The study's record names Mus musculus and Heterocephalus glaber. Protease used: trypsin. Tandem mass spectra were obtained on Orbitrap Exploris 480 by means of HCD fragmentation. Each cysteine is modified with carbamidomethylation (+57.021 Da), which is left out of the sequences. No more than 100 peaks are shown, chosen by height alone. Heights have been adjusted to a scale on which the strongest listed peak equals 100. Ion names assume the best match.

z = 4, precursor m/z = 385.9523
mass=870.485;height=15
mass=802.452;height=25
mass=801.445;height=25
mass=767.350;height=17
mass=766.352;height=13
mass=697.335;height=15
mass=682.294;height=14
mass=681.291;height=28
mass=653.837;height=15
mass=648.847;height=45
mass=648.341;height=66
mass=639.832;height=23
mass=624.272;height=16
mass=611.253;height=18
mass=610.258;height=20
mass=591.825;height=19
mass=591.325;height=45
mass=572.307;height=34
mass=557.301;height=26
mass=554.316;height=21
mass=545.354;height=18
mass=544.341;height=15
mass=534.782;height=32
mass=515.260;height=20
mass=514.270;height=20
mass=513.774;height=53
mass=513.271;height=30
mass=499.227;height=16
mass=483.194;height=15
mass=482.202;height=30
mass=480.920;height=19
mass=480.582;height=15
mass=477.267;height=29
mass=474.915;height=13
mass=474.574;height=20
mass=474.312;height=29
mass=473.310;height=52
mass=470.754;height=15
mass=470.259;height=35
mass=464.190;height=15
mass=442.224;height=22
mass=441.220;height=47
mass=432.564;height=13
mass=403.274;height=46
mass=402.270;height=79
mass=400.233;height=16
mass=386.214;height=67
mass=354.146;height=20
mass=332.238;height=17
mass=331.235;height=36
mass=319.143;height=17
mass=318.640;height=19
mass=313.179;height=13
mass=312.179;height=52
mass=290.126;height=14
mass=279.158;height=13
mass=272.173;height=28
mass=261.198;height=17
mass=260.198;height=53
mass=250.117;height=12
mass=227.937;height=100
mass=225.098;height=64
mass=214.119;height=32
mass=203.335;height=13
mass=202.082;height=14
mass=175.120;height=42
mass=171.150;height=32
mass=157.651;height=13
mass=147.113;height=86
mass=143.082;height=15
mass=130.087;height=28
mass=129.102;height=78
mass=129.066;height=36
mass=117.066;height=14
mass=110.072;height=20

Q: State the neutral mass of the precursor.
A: M = (m/z − 1.00728) × 4 = 1539.780 Da.

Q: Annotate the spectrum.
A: 175.12 -> y1; 312.18 -> y2; 441.22 -> y3; 477.27 -> y7^2; 534.78 -> y8^2; 591.33 -> y9^2; 648.34 -> y10^2; 432.56 -> y10^3; 480.58 -> y12^3; 639.83 -> y10-17^2; 400.23 -> internal RDK; 515.26 -> internal DRDK; 110.07 -> imm H; 313.18 -> y2 M+1; 442.22 -> y3 M+1; 480.92 -> y12^3 M+1; 591.83 -> y9^2 M+1; 648.85 -> y10^2 M+1

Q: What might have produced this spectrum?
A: TGSNLDRDKLEHR
Probability correct: 0.99
Other possibilities: none close
Probable second peptide in the scan: GASHEQAAAALK (3+, m/z 385.20): 129.07 -> b2; 147.11 -> y1; 260.20 -> y2; 331.24 -> y3; 402.27 -> y4; 473.31 -> y5; 482.20 -> b5; 544.34 -> y6; 610.26 -> b6; 681.29 -> b7; 801.45 -> y8